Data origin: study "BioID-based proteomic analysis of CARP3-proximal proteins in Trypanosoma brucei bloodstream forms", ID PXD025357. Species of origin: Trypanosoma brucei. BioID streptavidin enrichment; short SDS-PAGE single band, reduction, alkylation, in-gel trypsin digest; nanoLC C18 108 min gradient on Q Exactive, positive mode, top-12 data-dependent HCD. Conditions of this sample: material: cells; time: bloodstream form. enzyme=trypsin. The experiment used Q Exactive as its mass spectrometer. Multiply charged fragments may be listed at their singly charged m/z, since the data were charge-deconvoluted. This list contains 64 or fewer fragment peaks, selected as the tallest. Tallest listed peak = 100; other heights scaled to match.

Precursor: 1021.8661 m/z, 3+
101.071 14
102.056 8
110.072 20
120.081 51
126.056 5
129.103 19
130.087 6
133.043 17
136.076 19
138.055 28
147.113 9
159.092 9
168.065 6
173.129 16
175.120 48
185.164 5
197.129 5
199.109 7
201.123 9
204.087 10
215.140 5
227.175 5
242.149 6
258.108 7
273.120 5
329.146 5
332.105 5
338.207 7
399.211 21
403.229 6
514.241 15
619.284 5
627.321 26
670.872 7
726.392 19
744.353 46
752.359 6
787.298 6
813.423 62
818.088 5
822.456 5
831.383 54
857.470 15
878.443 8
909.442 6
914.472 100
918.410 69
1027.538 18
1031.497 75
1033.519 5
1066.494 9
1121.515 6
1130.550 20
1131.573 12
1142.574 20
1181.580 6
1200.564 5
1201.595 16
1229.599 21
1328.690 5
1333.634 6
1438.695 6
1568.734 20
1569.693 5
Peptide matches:
#1 VGFPTLVRPSYVLSGSAMAVISSPEDIDR (probable, 90%)
Chemical formula: C136H219N35O43S | Mass error: +0.6 ppm | Share of listed intensity explained: 46% | Backbone bonds with an ion: 8 of 28 | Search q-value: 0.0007 | From protein: Carbamoyl phosphate synthase arginine-specific large chain (Tb05.6E7.720, Q57U86) | Organism: Trypanosoma brucei | Observed mass: 3062.576 Da
Fragment matches:
imm. E	102.056
imm. F	120.081
a2	129.103
imm. Y	136.076
internal LS-CO	173.129
y1	175.120
internal TL-H2O	197.129
internal PT	199.109
internal LS	201.123
internal TL	215.140
y2-NH3	273.120
y3	403.229
y6	744.353
b16-NH3++	822.456
y7	831.383
b17-H2O++	857.470
y8	918.410
y9	1031.497
y10	1130.550
y11	1201.595